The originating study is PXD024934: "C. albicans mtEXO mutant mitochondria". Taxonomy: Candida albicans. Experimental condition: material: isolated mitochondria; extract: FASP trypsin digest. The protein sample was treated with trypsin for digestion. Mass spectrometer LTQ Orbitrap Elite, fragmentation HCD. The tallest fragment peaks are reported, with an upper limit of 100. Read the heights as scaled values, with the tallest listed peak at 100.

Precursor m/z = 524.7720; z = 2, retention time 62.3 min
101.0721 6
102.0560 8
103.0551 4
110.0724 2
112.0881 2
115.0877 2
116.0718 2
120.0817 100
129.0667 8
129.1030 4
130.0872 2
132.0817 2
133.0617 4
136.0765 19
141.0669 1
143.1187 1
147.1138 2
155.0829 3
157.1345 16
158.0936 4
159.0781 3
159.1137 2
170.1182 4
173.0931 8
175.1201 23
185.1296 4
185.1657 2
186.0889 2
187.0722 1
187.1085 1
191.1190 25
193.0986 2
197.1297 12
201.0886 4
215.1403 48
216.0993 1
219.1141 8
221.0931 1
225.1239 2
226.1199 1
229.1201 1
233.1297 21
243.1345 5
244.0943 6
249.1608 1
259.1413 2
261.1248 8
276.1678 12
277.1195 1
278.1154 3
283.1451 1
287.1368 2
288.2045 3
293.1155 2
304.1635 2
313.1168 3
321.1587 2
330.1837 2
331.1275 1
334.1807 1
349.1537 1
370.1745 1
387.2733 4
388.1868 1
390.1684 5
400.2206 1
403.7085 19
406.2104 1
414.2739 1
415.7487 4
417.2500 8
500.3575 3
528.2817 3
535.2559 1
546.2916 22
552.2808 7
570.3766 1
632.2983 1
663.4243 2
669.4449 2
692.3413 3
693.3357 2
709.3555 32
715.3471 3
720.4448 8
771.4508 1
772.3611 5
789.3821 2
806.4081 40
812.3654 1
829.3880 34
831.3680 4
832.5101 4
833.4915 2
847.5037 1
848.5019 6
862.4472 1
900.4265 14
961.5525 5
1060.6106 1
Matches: {"EIPYELER": "high"}
Mods: none; Molecular formula: C47H73N11O16; Theoretical neutral mass: 1047.5237 Da; Mass error: +5.5 ppm; Intensity explained: 36%; Cleavages seen: 6 of 7; Measured neutral mass: 1047.529 Da; Stretches of unproven order: E1-I2
Ion assignments: 102.0560 [a1] | 112.0881 [immonium R-NH3] | 136.0765 [immonium Y] | 158.0936 [y1-NH3] | 175.1201 [y1] | 215.1403 [a2] | 225.1239 [b2-H2O] | 243.1345 [b2] | 287.1368 [y2-NH3] | 304.1635 [y2] | 390.1684 [int(PYE)] | 400.2206 [y3-NH3] | 403.7085 [y6(2+)] | 417.2500 [y3] | 528.2817 [y4-H2O] | 546.2916 [y4] | 632.2983 [b5] | 709.3555 [y5] | 789.3821 [y6-NH3] | 806.4081 [y6]
Apparently also in the isolation window: AEQGYLVIR, charge 2, m/z 524.80; its peaks: 201.0886 [b2] | 288.2045 [y2] | 387.2733 [y3] | 500.3575 [y4] | 663.4243 [y5] | 720.4448 [y6] | 848.5019 [y7]